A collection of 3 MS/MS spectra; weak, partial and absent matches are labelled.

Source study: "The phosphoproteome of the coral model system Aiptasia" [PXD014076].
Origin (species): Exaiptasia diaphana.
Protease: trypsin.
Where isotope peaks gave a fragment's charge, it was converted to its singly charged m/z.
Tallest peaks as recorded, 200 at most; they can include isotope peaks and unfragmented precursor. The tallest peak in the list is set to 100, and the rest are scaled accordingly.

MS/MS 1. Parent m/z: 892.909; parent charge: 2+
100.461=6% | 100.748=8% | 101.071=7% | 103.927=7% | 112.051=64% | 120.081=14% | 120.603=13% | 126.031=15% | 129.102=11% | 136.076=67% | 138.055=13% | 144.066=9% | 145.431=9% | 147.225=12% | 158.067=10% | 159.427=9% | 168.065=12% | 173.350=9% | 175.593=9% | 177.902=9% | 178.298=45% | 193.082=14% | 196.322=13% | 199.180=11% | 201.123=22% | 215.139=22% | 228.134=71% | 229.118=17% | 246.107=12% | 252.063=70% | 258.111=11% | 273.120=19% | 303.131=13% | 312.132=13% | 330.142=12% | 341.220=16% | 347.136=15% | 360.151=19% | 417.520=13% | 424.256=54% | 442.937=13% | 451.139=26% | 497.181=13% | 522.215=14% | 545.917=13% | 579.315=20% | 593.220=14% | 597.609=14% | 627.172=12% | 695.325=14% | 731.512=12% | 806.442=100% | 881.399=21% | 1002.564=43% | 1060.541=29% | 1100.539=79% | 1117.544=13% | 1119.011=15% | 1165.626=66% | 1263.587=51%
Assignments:
y2 +SS 193.08
y7 522.22
y10 +PVY 881.40
b2 +LN 228.13
b3 +I 341.22
b10 1100.54
y3-H2O 246.11
y4-H2O 303.13
y5-H2O 360.15
b4-H2O 424.26
b8-H3PO4 806.44
b10-H3PO4 1002.56
b11-H3PO4 1165.63
internal IT 215.14
internal SGGA 273.12
Y immonium 136.08
Candidate: LNITPPTS(ph)PVYGSGGASS
Confidence: 50%
Other possibilities: LNIT(ph)PPTSPVYGSGGASS [35%]; LNITPPT(ph)SPVYGSGGASS [5%]
The fragments leave the site open.
Protein's organism: Exaiptasia diaphana

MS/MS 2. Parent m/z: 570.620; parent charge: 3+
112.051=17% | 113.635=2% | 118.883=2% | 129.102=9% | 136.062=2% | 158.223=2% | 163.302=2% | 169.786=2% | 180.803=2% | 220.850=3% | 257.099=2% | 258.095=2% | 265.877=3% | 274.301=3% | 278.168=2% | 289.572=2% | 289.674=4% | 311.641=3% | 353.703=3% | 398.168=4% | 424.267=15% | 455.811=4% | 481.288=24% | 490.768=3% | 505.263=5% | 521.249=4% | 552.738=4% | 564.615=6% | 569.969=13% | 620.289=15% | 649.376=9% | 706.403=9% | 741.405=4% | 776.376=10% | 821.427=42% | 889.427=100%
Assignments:
y5 505.26
y6 +D 620.29
y8 +GV 776.38
y9 +P(ox) 889.43
b4 424.27
b5 +G 481.29
b6++ +P 289.67
b7 +A 649.38
b8 +G 706.40
b8++ 353.70
b9 +D 821.43
y1-H2O 129.10
p-H2O+++ 564.62
Candidate: RGPIGPAGDP(ox)GVDAETGK
Confidence: 90%
Formula: C71H116N22O27; Calculated mass: 1708.8380 Da; Protein's organism: Exaiptasia diaphana

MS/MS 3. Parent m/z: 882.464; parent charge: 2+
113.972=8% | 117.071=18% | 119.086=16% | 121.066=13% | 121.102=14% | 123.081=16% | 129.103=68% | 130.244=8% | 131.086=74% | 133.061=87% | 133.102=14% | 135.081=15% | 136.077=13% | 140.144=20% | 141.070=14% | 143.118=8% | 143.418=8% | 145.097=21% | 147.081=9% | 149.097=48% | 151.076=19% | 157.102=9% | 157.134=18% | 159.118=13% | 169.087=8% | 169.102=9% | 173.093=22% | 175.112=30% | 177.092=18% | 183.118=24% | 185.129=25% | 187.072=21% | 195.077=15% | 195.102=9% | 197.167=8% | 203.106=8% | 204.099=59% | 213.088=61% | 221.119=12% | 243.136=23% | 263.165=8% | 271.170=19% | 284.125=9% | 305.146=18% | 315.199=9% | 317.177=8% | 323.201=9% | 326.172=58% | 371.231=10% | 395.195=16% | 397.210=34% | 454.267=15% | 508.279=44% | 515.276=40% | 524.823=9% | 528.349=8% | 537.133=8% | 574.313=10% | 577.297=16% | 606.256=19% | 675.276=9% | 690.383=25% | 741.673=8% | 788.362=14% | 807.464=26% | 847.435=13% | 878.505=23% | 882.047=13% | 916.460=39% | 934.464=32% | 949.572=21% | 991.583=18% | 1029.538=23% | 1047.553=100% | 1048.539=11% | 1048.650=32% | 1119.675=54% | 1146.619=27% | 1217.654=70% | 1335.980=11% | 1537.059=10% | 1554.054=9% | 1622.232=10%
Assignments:
y1 +N 133.06
y2 +A 204.10
y3 +T 305.15
b4 454.27
b7 +S(ph)LL 847.44
b8 +S 934.46
b9 +L 1047.55
b10 +V 1146.62
b11 +A 1217.65
y2-NH3 187.07
b8-H2O 916.46
b9-H3PO4 949.57
b9-H2O 1029.54
b9-H2O++ 515.28
b10-H3PO4 1048.65
b10-H3PO4++ 524.82
b11-H3PO4 1119.68
internal LPD 326.17
internal SLVA 371.23
internal PDS(ph)LL 606.26
Candidate: KLPDS(ph)LLSLVALETAN
Confidence: 99%
Formula: C75H131N18O28P; Calculated mass: 1762.9118 Da; Peptide ends: one end was not made by the enzyme